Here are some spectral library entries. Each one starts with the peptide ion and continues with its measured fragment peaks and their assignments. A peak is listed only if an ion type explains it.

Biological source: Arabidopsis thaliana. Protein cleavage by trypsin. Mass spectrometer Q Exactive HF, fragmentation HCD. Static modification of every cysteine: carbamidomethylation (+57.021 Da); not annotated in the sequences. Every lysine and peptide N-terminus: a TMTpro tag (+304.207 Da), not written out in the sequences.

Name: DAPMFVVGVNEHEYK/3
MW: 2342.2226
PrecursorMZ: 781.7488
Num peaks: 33
110.0717 56 imm(H)
120.0811 86 imm(F)
229.1010 8 int. PM
239.1142 7 int. EH-CO
249.0985 11 int. EH-H2O
267.1089 20 int. EH
305.2143 17 intact tag
376.1690 12 int. PMF
381.1518 6 int. NEH
420.2414 53 b(1)
440.7461 19 y(4)++
451.3199 57 y(1)
463.2840 8 a(2)
475.2379 9 int. PMFV
491.2788 60 b(2)
510.1949 6 int. NEHE
588.3337 6 b(3)
614.3831 80 y(2)
691.3777 11 a(4)
719.3716 100 b(4)
743.4258 49 y(3)
838.4450 17 a(5)
865.4337 8 b(13)++
866.4396 97 b(5)
880.4842 29 y(4)
937.5146 8 a(6)
965.5090 47 b(6)
1009.5267 8 y(5)
1064.5778 17 b(7)
1121.5990 16 b(8)
1123.5695 15 y(6)
1279.6597 14 y(8)
1378.7252 9 y(9)
Probability correct: 99%